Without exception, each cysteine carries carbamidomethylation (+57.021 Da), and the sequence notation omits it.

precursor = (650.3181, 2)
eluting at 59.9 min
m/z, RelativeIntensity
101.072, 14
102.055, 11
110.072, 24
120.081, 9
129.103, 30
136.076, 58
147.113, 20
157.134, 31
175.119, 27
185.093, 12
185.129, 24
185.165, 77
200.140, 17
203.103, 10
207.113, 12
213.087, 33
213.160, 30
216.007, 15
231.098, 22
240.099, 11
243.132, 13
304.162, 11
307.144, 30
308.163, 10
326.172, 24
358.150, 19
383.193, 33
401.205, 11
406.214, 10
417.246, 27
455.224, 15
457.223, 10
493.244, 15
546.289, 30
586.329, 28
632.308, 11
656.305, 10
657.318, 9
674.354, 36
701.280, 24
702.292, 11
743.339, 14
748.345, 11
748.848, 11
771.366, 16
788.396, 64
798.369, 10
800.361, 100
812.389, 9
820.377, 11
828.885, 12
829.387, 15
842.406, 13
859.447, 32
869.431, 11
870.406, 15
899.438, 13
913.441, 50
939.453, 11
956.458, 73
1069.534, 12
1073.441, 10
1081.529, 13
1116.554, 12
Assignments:
- y(7), 800.361
- y(9), 956.458
- imm Y, 136.076
- b(2)-H2O, 213.087
- b(4)-H2O, 383.193
- y(1)-H2O, 129.103
- y(2), 307.144
- b(3)-H2O, 326.172
- b(2), 231.098
- y(1), 147.113
- y(4), 493.244
- y(6), 743.339
- y(8), 899.438
- y(10), 1069.534
- a(1), 102.055
- b(4), 401.205
- y(5), 656.305
- a(2), 203.103
- y(3), 406.214
Assignment: ETIGVGSYSVCK
Posterior probability: 99%
Modifications: only the fixed ones | Formula: C55H90N14O20S | Error: +3.1 ppm | Backbone bonds with an ion: 10 of 11 | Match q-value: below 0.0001 | Protein match: Ribosomal protein S6 kinase alpha-1 (Rps6ka1, P18653) | Residues: 411-422 | Observed mass: 1298.622 Da | Residues whose order the peaks leave open: E1-T2

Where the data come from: The specimen is from Mus musculus. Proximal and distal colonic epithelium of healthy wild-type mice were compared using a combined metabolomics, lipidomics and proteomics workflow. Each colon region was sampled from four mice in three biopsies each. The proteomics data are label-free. Experimental condition: genotype: wild type; health: healthy. enzyme=trypsin. Acquired on Q Exactive HF-X with HCD.